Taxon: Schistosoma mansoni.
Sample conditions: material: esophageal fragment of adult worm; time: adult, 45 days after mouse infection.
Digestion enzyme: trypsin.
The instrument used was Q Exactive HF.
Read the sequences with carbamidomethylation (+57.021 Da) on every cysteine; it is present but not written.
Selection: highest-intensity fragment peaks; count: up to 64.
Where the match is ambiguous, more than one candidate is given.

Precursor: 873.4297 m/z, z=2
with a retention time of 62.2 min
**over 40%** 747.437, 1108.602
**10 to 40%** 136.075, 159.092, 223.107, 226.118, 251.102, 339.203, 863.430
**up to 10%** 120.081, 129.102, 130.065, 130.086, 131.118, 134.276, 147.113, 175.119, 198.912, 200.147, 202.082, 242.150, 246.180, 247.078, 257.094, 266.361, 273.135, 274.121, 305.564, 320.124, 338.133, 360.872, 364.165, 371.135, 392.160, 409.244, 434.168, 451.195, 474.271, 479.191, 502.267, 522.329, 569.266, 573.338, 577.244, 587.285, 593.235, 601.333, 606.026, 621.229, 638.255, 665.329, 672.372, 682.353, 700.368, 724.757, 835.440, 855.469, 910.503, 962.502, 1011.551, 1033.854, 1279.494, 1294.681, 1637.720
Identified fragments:
- 129.102: y1-H2O
- 130.086: y1-NH3
- 136.075: Imm-Y
- 147.113: y1
- 159.092: Imm-W
- 202.082: int. SN
- 223.107: a2
- 226.118: int. PQ
- 242.150: int. QL
- 246.180: y2
- 251.102: b2
- 320.124: b3-H2O
- 338.133: b3
- 339.203: int. PQL
- 409.244: y3
- 434.168: b4-H2O
- 502.267: int. YPQL
- 522.329: y4
- 587.285: int. PTYPQ
- 601.333: int. PQLYV
- 621.229: b5-NH3
- 638.255: b5
- 700.368: int. PTYPQL
- 747.437: y6
- 910.503: y7
- 1011.551: y8
- 1108.602: y9
- 1294.681: y10
Suggested sequence: SYSNWPTYPQLYVK - 0.99
Monoisotopic mass: 1744.8461 Da | Precursor mass error: -0.7 ppm | Matched intensity: 77% | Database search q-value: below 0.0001 | Protein: Putative glutaredoxin, grx (G4V9X6) | Location: 177-190 | Precursor neutral mass: 1744.845 Da | Order not shown by the fragments: S1-Y2, P9-Q10